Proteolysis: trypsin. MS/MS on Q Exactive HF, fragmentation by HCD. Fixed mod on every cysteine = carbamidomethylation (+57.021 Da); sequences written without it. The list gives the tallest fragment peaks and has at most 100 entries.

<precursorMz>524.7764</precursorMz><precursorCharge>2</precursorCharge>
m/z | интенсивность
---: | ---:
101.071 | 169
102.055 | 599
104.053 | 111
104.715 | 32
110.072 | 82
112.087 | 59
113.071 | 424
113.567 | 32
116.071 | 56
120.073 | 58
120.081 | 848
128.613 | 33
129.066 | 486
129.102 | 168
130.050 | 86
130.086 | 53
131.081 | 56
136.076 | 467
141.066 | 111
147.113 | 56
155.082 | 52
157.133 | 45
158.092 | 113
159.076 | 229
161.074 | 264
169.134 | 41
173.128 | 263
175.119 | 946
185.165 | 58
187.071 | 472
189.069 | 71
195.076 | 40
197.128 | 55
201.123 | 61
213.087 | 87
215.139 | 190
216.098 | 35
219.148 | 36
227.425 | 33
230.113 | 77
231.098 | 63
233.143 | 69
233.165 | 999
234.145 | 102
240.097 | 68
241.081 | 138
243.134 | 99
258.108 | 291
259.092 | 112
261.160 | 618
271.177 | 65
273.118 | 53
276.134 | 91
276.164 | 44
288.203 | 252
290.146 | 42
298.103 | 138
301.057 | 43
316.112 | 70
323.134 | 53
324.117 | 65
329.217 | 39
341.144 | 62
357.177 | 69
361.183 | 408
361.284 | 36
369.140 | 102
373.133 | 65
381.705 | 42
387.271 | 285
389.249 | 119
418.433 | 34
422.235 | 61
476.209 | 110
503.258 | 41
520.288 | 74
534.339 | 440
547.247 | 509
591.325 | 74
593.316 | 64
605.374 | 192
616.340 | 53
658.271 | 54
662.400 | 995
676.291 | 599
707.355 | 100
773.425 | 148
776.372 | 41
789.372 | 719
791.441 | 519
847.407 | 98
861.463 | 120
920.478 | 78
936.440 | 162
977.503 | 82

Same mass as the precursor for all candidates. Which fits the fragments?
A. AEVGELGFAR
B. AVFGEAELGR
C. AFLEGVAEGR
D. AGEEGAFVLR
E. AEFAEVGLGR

(D)

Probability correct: 0.99
Peak labels: 662.40 is y6+, 175.12 is y1+, 120.08 is immonium F, 102.06 is immonium E, 791.44 is y7+, 129.07 is b2+, 534.34 is y4+, 258.11 is b3+, 387.27 is y3+, 288.20 is y2+, 605.37 is y5+, 101.07 is a2+, 773.43 is y7-H2O+, 298.10 is GEE-H2O internal, 158.09 is y1-NH3+, 369.14 is b4-H2O+, 276.13 is GAF internal, 977.50 is y9+, 920.48 is y8+, 230.11 is a3+, 316.11 is GEE internal, 240.10 is b3-H2O+, 373.13 is GEEG internal, 271.18 is y2-NH3+, 112.09 is immonium R-NH3
Probably co-isolated: KISQDEYDAMITR (3+, m/z 523.93): 329.22 is b3+, 389.25 is y3+, 520.29 is y4+, 591.33 is y5+